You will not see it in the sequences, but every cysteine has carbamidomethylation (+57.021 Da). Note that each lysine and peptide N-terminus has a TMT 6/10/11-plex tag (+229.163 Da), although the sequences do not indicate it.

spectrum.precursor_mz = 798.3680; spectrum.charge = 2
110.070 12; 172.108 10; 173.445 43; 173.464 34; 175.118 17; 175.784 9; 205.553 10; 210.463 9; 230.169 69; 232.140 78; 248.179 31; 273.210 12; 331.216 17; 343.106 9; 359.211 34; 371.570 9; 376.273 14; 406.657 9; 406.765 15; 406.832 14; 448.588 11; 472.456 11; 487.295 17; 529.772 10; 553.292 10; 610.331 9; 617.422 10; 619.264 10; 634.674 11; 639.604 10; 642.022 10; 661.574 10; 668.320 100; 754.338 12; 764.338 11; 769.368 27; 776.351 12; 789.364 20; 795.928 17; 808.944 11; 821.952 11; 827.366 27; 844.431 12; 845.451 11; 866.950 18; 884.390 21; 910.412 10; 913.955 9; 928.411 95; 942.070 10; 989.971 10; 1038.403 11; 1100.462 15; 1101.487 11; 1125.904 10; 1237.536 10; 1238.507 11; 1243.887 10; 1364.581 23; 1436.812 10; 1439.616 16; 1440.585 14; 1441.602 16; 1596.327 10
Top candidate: EHGN[+0.9840]TPGYYDGR, 99%
Chemical formula: C66[13C]4H99N18[15N]O24 | Theoretical neutral mass: 1594.7215 Da | Error: -0.0 ppm | Share of listed intensity explained: 47% | Cleavages seen: 7 of 11 | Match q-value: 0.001 | Residues whose order the peaks leave open: P6-D10
Explained peaks:
  110.070 H immonium
  175.118 y1
  230.169 cleaved tag
  232.140 y2
  331.216 a1
  359.211 b1
  553.292 b3
  619.264 y11++
  668.320 b4
  769.368 b5
  789.364 precursor-H2O++
  827.366 y7
  910.412 y8-H2O
  928.411 y8
  1100.462 y10
  1364.581 b10

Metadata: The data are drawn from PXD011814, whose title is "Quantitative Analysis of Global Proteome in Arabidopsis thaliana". Species of origin: Arabidopsis thaliana. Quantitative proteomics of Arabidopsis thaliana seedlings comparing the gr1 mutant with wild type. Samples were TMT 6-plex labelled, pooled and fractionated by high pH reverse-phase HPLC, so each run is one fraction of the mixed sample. Recorded for this sample: material: seedling. Enzymatic digestion was performed using trypsin. The spectra come from Q Exactive, and fragmentation was by HCD.